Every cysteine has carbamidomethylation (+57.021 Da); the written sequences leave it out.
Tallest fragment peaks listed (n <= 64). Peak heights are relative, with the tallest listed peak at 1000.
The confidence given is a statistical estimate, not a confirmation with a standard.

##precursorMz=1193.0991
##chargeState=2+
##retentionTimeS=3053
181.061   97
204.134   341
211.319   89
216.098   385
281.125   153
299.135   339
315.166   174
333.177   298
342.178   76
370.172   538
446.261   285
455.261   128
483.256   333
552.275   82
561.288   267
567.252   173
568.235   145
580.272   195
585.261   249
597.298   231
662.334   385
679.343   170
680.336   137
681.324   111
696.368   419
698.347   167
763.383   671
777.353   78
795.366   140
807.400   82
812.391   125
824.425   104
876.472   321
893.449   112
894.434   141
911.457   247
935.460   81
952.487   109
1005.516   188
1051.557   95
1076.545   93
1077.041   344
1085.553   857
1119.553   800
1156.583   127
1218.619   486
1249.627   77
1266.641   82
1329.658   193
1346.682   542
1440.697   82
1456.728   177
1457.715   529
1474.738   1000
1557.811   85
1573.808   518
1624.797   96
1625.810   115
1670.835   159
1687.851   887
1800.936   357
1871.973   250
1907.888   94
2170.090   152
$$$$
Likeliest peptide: SQPSNALNVQQVNELTTDLEGK (confidence 0.99)
Calculated monoisotopic mass: 2384.1819 Da
Intensity explained: 87%
Backbone bonds with an ion: 17 of 21
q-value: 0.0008
From protein: Slr0380 protein (slr0380, Q55594)
Location: 50-71
Organism: Synechocystis sp.
Observed mass: 2384.184 Da
Matched peaks: 204.13 y2, 216.10 b2, 281.13 int(PSN-18), 299.14 int(PSN), 315.17 y3-18, 333.18 y3, 342.18 int(NVQ), 370.17 int(PSNA), 446.26 y4, 455.26 int(LNVQ), 483.26 int(PSNAL), 561.29 y5, 567.25 b6-18, 568.24 b6-17, 585.26 b6, 597.30 int(PSNALN), 662.33 y6, 680.34 b7-18, 681.32 b7-17, 698.35 b7, 763.38 y7, 795.37 b8-17, 812.39 b8, 876.47 y8, 893.45 b9-18, 894.43 b9-17, 911.46 b9, 1005.52 y9, 1076.55 y20-18^2, 1077.04 y20-17^2, 1085.55 y20^2, 1119.55 y10, 1218.62 y11, 1249.63 b12-17, 1266.64 b12, 1329.66 y12-17, 1346.68 y12, 1456.73 y13-18, 1457.72 y13-17, 1474.74 y13, 1573.81 y14, 1670.84 y15-17, 1687.85 y15, 1800.94 y16, 1871.97 y17, 2170.09 y20

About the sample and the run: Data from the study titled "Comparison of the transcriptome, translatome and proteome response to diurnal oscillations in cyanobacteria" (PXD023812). Sample: Synechocystis sp. PCC 6803 substr. GT-I. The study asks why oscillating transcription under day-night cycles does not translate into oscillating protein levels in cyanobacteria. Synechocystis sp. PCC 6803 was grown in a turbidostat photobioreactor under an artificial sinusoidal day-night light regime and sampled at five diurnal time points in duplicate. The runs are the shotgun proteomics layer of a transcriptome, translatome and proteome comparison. Recorded for this sample: strain: PCC 6803 substrain GT-I; material: cells; medium: BG-11; setting: turbidostat photobioreactor, artificial day-night light regime, 7% CO2. Digestion was done with trypsin. Acquisition: HCD on Q Exactive HF.